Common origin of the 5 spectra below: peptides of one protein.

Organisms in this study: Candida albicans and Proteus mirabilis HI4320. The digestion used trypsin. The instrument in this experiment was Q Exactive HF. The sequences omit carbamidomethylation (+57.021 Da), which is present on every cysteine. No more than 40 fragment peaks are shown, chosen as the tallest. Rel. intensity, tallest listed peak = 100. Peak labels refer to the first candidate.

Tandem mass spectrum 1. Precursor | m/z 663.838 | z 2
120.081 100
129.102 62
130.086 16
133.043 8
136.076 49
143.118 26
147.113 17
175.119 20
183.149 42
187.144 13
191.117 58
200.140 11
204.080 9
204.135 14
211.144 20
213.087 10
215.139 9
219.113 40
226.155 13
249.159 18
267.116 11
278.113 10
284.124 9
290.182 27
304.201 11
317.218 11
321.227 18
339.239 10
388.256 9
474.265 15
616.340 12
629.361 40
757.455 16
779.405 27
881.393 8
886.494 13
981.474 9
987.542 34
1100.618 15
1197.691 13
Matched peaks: y1+ = 147.113 | y3+ = 317.218 | y4+ = 388.256 | y6+ = 616.340 | y7+ = 779.405 | b2+ = 219.113 | y1-H2O+ = 129.102 | y1-NH3+ = 130.086 | a2+ = 191.117 | Imm-F = 120.081 | Imm-Y = 136.076
Interpretation: FAETVYNNAGLK
Estimated confidence: secure

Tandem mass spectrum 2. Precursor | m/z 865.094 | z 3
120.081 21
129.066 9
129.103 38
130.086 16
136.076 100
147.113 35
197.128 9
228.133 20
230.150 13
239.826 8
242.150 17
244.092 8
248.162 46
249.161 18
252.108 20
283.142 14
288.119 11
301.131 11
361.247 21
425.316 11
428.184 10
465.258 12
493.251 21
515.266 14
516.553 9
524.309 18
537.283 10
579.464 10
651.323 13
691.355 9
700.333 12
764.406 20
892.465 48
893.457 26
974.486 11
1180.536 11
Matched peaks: y1+ = 147.113 | y2+ = 248.162 | y3+ = 361.247 | y4+ = 524.309 | y8+ = 974.486 | b2+ = 129.066 | b3+ = 242.150 | b5+ = 493.251 | b7+ = 651.323 | b8+ = 764.406 | b9+ = 892.465 | b10++ = 515.266 | y1-H2O+ = 129.103 | y1-NH3+ = 130.086 | y2-H2O+ = 230.150 | a5+ = 465.258 | IN internal = 228.133 | QD internal = 244.092 | NH internal = 252.108 | GET internal = 288.119 | HY internal = 301.131 | TYY internal = 428.184 | Imm-Y = 136.076
Interpretation: GAINHSALQHYIQDAGETYYLTK
Estimated confidence: secure

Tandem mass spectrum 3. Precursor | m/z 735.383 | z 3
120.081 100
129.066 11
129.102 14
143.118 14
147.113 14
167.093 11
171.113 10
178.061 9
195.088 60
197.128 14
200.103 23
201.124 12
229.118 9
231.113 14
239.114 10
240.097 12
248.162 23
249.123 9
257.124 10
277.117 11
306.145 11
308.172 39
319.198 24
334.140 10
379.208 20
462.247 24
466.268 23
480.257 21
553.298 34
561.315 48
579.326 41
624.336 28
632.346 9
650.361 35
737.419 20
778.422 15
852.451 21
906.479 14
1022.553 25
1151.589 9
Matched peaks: y1+ = 147.113 | y2+ = 248.162 | y3+ = 319.198 | y4+ = 466.268 | y5+ = 553.298 | y6+ = 624.336 | y7+ = 737.419 | y8+ = 852.451 | y10+ = 1022.553 | y11+ = 1151.589 | b2+ = 195.088 | b3+ = 308.172 | b4+ = 379.208 | b5+ = 480.257 | b6+ = 579.326 | b7+ = 650.361 | b8+ = 778.422 | b9+ = 906.479 | y1-H2O+ = 129.102 | b5-H2O+ = 462.247 | b6-H2O+ = 561.315 | b7-H2O+ = 632.346 | a2+ = 167.093 | VA-CO internal = 143.118 | VA internal = 171.113 | AQ internal = 200.103 | TV internal = 201.124 | LD internal = 229.118 | FE-CO internal = 249.123 | QQ internal = 257.124 | FE internal = 277.117 | ASF internal = 306.145 | FEG internal = 334.140 | Imm-F = 120.081
Interpretation: GHIATVAQQFEGLDLASFATK
Estimated confidence: secure

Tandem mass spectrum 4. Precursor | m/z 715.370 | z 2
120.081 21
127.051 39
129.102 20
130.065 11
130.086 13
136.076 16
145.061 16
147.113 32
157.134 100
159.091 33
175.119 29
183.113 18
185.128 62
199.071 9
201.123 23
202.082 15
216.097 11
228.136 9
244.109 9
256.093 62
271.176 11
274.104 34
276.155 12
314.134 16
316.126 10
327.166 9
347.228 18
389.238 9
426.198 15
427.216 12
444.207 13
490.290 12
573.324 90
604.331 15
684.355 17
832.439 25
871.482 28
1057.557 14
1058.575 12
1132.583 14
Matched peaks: y1+ = 147.113 | y3+ = 347.228 | y5+ = 573.324 | y8+ = 871.482 | y9+ = 1057.557 | b2+ = 145.061 | b3+ = 274.104 | y1-H2O+ = 129.102 | y1-NH3+ = 130.086 | y6-NH3+ = 684.355 | b2-H2O+ = 127.051 | b3-H2O+ = 256.093 | SL-H2O internal = 183.113 | SL internal = 201.123 | WG internal = 244.109 | PES internal = 314.134 | PESL internal = 427.216 | Imm-W = 159.091
Interpretation: GSEVWGLQPESLK
Estimated confidence: secure
Probably co-isolated: AIISNVDLNTIEK (2+, m/z 715.40): b2+ = 185.128 | y2+ = 276.155 | y3+ = 389.238 | y4+ = 490.290 | y5+ = 604.331 | y7+ = 832.439 | y10+ = 1132.583

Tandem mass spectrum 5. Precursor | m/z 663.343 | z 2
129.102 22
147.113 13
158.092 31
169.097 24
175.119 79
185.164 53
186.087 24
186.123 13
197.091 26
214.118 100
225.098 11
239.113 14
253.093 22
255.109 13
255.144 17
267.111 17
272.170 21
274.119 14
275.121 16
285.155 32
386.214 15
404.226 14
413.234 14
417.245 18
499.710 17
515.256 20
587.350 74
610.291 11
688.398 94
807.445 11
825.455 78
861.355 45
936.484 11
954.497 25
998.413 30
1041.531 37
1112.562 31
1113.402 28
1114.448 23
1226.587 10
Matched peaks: y1+ = 175.119 | y3+ = 417.245 | y5+ = 587.350 | y6+ = 688.398 | y7+ = 825.455 | y7++ = 413.234 | y8+ = 954.497 | y9+ = 1041.531 | y10+ = 1112.562 | b2+ = 214.118 | b3+ = 285.155 | y1-NH3+ = 158.092 | y7-H2O+ = 807.445 | y7-H2O++ = 404.226 | y8-H2O+ = 936.484 | b2-NH3+ = 197.091 | a2+ = 186.123 | NA internal = 186.087 | HT internal = 239.113 | EH internal = 267.111
Interpretation: VNASEHTGLLER
Estimated confidence: secure

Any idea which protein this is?
DNA helicase (PMI2478, B4EWU5, Proteus mirabilis).